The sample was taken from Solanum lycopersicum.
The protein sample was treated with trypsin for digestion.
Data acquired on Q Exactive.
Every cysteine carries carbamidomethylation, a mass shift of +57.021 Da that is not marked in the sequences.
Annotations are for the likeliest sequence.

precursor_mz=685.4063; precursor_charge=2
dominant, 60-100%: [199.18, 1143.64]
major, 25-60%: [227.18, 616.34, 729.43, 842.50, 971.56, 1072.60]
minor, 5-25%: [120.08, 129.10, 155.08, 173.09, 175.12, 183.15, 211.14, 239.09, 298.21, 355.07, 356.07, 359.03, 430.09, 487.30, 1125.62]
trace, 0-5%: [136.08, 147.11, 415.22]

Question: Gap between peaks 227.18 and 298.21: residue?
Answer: They sit 71.03 apart, and that matches alanine (A) (residue mass 71.04).

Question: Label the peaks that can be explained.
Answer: y(10) (1143.64); a(2) (199.18); y(6) (729.43); y(9) (1072.60); b(2) (227.18); y(7) (842.50); y(5) (616.34); y(8) (971.56); y(4) (487.30); y(1) (175.12); b(3) (298.21); y(10)-H2O (1125.62); internal AT (173.09); internal AT-H2O (155.08)

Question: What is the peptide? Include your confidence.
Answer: LIATEIIEALQR
How sure: firm, 99%